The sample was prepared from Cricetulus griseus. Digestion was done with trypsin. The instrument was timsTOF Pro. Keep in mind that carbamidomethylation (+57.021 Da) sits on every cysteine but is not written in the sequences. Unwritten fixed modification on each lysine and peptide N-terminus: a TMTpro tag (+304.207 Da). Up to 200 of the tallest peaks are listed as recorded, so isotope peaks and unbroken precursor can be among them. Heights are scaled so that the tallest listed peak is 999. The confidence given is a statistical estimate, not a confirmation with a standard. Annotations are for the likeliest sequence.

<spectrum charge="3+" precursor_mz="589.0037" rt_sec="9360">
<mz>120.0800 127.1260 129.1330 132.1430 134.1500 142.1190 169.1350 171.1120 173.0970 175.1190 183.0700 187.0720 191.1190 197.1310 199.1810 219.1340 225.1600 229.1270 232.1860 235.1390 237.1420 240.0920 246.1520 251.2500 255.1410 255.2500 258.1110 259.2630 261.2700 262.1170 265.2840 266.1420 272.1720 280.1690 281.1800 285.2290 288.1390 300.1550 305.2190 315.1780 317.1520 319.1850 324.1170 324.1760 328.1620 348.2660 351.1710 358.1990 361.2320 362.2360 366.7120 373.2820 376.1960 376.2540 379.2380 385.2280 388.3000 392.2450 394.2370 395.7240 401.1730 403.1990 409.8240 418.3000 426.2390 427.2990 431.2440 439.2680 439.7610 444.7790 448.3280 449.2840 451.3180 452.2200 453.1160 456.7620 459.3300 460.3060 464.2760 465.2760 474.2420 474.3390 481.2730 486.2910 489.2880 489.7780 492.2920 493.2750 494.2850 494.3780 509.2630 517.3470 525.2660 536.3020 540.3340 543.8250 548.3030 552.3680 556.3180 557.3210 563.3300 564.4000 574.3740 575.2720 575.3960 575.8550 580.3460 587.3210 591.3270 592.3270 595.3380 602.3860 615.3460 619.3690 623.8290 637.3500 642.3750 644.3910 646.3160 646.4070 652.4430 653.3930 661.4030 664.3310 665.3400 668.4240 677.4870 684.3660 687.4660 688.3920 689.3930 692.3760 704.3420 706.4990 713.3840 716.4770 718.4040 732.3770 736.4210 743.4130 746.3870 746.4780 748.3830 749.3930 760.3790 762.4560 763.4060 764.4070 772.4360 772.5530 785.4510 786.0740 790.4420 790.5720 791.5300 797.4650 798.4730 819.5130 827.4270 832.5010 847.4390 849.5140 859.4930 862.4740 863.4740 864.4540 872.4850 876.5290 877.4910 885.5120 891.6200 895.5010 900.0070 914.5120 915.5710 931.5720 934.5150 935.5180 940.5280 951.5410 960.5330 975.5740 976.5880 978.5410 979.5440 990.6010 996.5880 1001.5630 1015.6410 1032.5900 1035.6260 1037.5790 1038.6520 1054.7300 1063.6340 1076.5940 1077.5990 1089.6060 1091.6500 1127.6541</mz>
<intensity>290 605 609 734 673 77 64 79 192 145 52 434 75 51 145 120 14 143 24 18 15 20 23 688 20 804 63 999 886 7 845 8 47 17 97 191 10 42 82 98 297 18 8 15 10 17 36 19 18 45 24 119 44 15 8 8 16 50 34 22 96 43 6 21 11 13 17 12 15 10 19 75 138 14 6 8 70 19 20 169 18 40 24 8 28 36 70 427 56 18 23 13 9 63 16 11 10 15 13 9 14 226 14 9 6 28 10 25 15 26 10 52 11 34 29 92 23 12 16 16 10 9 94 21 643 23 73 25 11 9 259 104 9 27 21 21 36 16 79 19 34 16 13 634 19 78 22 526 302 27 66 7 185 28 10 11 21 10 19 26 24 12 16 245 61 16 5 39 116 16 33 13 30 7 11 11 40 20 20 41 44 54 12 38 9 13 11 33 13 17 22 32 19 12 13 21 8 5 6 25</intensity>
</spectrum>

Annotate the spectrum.
175.1190 [y1 +R], 246.1520 [y2 +A], 492.2920 [y4 +VF], 563.3300 [y5 +A], 692.3760 [y6 +E], 749.3930 [y7 +G], 862.4740 [y8 +I], 975.5740 [y9 +L], 1076.5940 [y10 +T], 362.2360 [b1 +G], 493.2750 [b2 +M], 689.3930 [b4 +PV], 790.4420 [b5 +T], 229.1270 [y2-NH3], 376.1960 [y3-NH3], 732.3770 [y7-NH3], 772.4360 [b5-H2O], 885.5120 [b6-H2O], 465.2760 [a2], 661.4030 [a4], 300.1550 [int(IGE)], 120.0800 [imm(F)], 127.1260 [reporter ion], 129.1330 [reporter ion], 132.1430 [reporter ion], 134.1500 [reporter ion], 863.4740 [y8 iso1], 1077.5990 [y10 iso1]

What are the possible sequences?
GMPVTLIGEAVFAR
Match probability: 0.99

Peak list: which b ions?
b1, b2, b4 and b5.

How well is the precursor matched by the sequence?
Calculated m/z 589.0049 implies an error of -2.0 ppm.

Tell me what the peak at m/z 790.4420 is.
The signal at m/z 790.4420 is annotated b5: the first 5 residues (GMPVT), charge 1+.

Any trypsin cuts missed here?
Count: 0.